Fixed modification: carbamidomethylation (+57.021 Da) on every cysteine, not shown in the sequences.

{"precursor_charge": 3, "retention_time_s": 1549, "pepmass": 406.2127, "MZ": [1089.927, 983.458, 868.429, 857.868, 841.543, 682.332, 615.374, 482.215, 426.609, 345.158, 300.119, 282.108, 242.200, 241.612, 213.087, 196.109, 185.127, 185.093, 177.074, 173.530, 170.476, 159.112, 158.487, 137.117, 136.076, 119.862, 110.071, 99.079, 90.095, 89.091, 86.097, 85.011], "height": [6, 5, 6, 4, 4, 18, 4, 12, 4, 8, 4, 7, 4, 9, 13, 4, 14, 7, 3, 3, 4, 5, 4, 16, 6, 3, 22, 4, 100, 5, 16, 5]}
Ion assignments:
- 185.13: y1+ +R(+10)
- 345.16: y2+ +C
- 482.22: y3+ +H
- 241.61: y3++
- 682.33: y5+ +SL
- 868.43: y7+ +SV
- 983.46: y8+ +D
- 282.11: internal-PDS-H2O
- 300.12: internal-PDS
- 86.10: Imm-L/I
- 110.07: Imm-H
Top hit: K(+8)PDSVSLHCR(+10)
Chance of being right: 99%
Mods: a heavy SILAC label on K1 and a heavy SILAC label on R10
Formula: C37[13C]12H83N11[15N]6O16S
Precursor mass error: +1.1 ppm
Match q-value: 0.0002
From protein: Ribonucleases P/MRP protein subunit POP1 (POP1, Q99575)
Species: Homo sapiens
Neutral mass: 1215.616 Da
Residues whose order the peaks leave open: K1-P2, S4-V5, S6-L7

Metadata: This one is from Homo sapiens. The study identifies proteins bound to the translation initiation factor eIF4A1 in HEK293 cells. Lysates from unlabelled naive cells and heavy-labelled cells expressing SBP-tagged eIF4A1 were subjected to streptavidin pulldown and pooled for a single SILAC LC-MS/MS analysis. Sample conditions: strain: HEK293; material: cells; extract: streptavidin pulldown; silac mix: light naive cells vs heavy SBP-tagged eIF4A1-expressing cells. enzyme=trypsin. The mass spectrometer used for acquisition was Q Exactive.